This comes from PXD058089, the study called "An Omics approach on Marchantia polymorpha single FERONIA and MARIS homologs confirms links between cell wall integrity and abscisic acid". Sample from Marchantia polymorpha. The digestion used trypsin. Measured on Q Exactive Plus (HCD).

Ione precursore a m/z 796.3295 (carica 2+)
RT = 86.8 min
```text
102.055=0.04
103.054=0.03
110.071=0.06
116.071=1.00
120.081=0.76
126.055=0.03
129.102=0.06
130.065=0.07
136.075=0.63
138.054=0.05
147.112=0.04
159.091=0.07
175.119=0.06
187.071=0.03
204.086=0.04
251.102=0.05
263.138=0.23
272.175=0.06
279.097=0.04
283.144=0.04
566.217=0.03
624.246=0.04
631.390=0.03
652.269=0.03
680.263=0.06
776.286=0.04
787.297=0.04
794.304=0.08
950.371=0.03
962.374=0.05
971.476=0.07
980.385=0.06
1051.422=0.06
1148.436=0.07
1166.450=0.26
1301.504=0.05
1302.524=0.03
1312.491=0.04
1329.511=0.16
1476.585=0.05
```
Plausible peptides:
1. ESYYHNWADYFP (confidence 99%)
Formula: C77H90N16O22 | Error: +1.8 ppm | Bond coverage: 7 of 11 | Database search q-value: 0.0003 | From protein: Uncharacterized protein (AXG93_1433s1310, A0A176WAQ4) | Taxon: Marchantia polymorpha
Ion assignments:
y1	116.071
immonium F	120.081
immonium Y	136.075
b9	1166.450
y2	263.138
b10	1329.511
b6	794.304
b9-H2O	1148.436
immonium W	159.091
b7	980.385
b8	1051.422
b5	680.263
immonium H	110.071
int. SY	251.102
b11	1476.585
b7-H2O	962.374
a1	102.055
b10-NH3	1312.491
int. DY	279.097
a5	652.269
int. AD	187.071